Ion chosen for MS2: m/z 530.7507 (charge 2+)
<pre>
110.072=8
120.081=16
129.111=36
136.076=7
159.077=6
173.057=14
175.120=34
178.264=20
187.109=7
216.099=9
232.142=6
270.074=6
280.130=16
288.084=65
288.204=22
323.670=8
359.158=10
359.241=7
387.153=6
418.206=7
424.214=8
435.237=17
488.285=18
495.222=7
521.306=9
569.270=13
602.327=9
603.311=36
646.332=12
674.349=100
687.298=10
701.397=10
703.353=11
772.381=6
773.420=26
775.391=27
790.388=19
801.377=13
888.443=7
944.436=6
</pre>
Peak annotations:
mz,ion
175.12,y1 +R
288.20,y2 +I
359.24,y3 +A
488.29,y4 +E
603.31,y5 +D
674.35,y6 +A
773.42,y7 +V
888.44,y8 +D
173.06,b2 +DG
288.08,b3 +D
387.15,b4 +V
270.07,b3-H2O
359.16,a4
Best hit: DGDVADEAIR
Chance of being right: 99%
Alternative assignments: none in contention
Modified residues: none
Monoisotopic mass: 1059.4833 Da
Precursor error: +3.4 ppm
Share of listed intensity explained: 52%
Bond coverage: 8 of 9
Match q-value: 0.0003
Protein match: Protease II protein (ptrB, Q2KAV5)
Species: Rhizobium etli

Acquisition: The sample is from Rhizobium etli CFN 42. Experimental condition: strain: CFN42; material: bacteroids from root nodules; setting: symbiosis with Phaseolus vulgaris; time: 18 days post-inoculation. The protease used was trypsin. Spectra from LTQ, fragmentation method HCD.